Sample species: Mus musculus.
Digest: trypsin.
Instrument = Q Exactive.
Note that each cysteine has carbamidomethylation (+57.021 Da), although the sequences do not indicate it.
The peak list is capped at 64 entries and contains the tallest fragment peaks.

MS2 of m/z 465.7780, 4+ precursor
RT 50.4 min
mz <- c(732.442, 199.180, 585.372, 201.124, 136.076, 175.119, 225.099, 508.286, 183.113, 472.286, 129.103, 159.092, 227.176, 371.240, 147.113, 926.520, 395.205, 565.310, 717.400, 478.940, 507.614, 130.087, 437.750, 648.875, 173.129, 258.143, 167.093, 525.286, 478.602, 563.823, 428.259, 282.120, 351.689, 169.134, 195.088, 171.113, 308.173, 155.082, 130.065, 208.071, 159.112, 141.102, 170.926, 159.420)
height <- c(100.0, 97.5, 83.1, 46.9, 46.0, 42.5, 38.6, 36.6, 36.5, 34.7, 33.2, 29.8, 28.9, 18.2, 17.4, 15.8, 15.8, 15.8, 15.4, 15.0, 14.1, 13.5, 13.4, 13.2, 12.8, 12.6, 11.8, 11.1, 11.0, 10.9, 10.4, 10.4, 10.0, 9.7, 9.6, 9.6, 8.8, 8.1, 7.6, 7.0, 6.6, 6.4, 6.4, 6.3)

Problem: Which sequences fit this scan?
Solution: LLISHGLSLGHFLTPVR
How sure: confident, 99%

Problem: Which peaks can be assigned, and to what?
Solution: [(732.442, "y6"), (199.180, "a2"), (585.372, "y5"), (201.124, "IS internal"), (175.119, "y1"), (225.099, "SH internal"), (183.113, "IS-H2O internal"), (472.286, "y4"), (227.176, "b2"), (371.240, "y3"), (926.520, "y8"), (395.205, "ISHG internal"), (717.400, "y13²⁺"), (478.940, "y13³⁺+i"), (507.614, "y14³⁺"), (648.875, "y12²⁺"), (173.129, "IS-CO internal"), (258.143, "GLS internal"), (167.093, "HG-CO internal"), (478.602, "y13³⁺"), (563.823, "y10²⁺"), (282.120, "SHG internal"), (195.088, "HG internal"), (171.113, "GL internal"), (308.173, "HGL internal")]

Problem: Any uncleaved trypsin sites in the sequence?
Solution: None were missed.

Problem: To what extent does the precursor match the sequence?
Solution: Error +2.6 ppm vs. calculated m/z 465.7768.

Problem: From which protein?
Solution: Transient receptor potential cation channel subfamily M member 4 (Trpm4, Q7TN37), residues 444 to 460.